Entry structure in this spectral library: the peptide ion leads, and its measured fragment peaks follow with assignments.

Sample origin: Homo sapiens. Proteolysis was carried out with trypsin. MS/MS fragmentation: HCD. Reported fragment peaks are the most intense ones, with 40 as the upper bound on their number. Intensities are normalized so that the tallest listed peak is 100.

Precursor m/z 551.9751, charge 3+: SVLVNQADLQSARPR
110.072, int 25
114.092, int 3
129.103, int 4
159.113, int 71 (a2)
175.119, int 4 (y1)
185.165, int 21 (VL-CO internal)
187.108, int 42 (b2)
187.145, int 4
203.801, int 10
203.807, int 7
213.160, int 9 (VL internal)
243.109, int 4 (NQ internal)
255.171, int 4
258.099, int 3
272.172, int 6 (y2)
275.125, int 6
279.162, int 6
300.192, int 26 (b3)
376.046, int 5
386.016, int 3
386.102, int 9
394.057, int 4
394.173, int 3
414.246, int 15 (y7++)
420.526, int 3
471.760, int 5 (y8++)
507.279, int 11 (y9++)
561.254, int 3
562.798, int 3 (y10-NH3++)
571.308, int 16 (y10++)
597.784, int 3
619.816, int 8 (y11-NH3++)
628.330, int 100 (y11++)
669.352, int 4 (y12-NH3++)
677.864, int 65 (y12++)
683.349, int 3
683.849, int 3
725.892, int 3 (y13-NH3++)
734.406, int 77 (y13++)
734.908, int 81 (y13++ isotope)
How sure: confident, 99%

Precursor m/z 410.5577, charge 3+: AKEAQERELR
102.055, int 3 (Imm-E)
110.072, int 17
129.103, int 92
130.087, int 8
143.118, int 4
147.113, int 8
155.118, int 3
175.119, int 6 (y1)
181.108, int 4
183.113, int 3 (b2-NH3)
200.140, int 6 (b2)
209.103, int 10
230.150, int 2
248.161, int 5
287.177, int 3 (y4++)
288.203, int 13 (y2)
290.161, int 2
308.172, int 3
352.719, int 5
377.194, int 2
381.204, int 14
386.879, int 12 (y9+++)
403.892, int 5
404.557, int 3 (p-H2O+++)
404.885, int 3 (p-NH3+++)
418.267, int 5
428.854, int 7
432.223, int 3
441.228, int 3
451.247, int 23 (y7++)
460.758, int 3
490.762, int 3
506.763, int 11 (y8-H2O++)
510.293, int 2
515.768, int 100 (y8++)
524.246, int 3
545.810, int 3
579.816, int 11 (y9++)
743.332, int 5
920.504, int 2
How sure: confident, 99%

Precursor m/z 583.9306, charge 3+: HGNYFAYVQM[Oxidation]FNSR
101.071, int 7 (Imm-Q)
110.071, int 34 (Imm-H)
120.081, int 46 (Imm-F)
136.075, int 100 (Imm-Y)
175.118, int 8 (y1)
195.087, int 8 (b2)
197.605, int 13
213.159, int 6
234.123, int 10
235.143, int 9
309.129, int 8 (b3)
376.192, int 10 (y3)
390.675, int 8 (y6-H2O++)
444.197, int 8 (a4)
468.279, int 28
472.192, int 28 (b4)
497.283, int 17
523.260, int 33 (y4)
549.633, int 9
595.360, int 15
606.297, int 28 (y5-CH4SO)
619.260, int 21 (b5)
662.302, int 11 (a6)
670.295, int 22 (y5)
676.891, int 31
690.297, int 75 (b6)
716.344, int 6
717.327, int 15
734.355, int 51 (y6-CH4SO)
745.420, int 16
781.325, int 7 (y6-NH3)
798.353, int 30 (y6)
825.365, int 13 (a7)
833.423, int 20 (y7-CH4SO)
841.424, int 7
853.359, int 40 (b7)
885.503, int 10
897.420, int 10 (y7)
954.509, int 8
996.485, int 8 (y8-CH4SO)
How sure: confident, 99%